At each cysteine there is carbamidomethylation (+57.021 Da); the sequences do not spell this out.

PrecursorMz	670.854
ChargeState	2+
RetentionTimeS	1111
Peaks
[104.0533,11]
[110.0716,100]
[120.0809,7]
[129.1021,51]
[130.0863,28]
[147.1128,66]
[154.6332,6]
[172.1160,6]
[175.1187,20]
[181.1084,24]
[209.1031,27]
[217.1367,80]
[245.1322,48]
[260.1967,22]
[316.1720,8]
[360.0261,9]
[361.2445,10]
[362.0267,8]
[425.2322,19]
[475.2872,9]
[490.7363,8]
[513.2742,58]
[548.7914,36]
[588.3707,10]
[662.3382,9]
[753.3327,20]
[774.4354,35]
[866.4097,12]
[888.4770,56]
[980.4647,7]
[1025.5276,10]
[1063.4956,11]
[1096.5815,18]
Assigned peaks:
147.1128,y_1 +K
260.1967,y_2 +I
361.2445,y_3 +T
475.2872,y_4 +N
588.3707,y_5 +I
774.4354,y_7 +GE
888.4770,y_8 +N
1025.5276,y_9 +H
513.2742,y_9++
1096.5815,y_10 +A
548.7914,y_10++
245.1322,b_2 +ML
316.1720,b_3 +A
753.3327,b_7
866.4097,b_8 +I
980.4647,b_9 +N
490.7363,b_9++
129.1021,y_1-H2O
130.0863,y_1-NH3
1063.4956,b_10-H2O
217.1367,a_2
662.3382,p-NH3++
181.1084,AH-CO internal
209.1031,AH internal
104.0533,imm M
110.0716,imm H
Interpretation: MLAHNGEINTIK - 0.99
Modified residues: none; Formula: C57H97N17O18S; Monoisotopic mass: 1339.6918 Da; Bond coverage: 9 of 11; Organism: Caulobacter vibrioides; Residues the ladder does not order: M1-L2, G6-E7

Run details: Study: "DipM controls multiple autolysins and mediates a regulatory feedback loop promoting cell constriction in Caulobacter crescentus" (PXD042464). Sample from Caulobacter vibrioides. Peptides were generated by digestion with trypsin. The spectra come from Q Exactive Plus, and fragmentation was by HCD.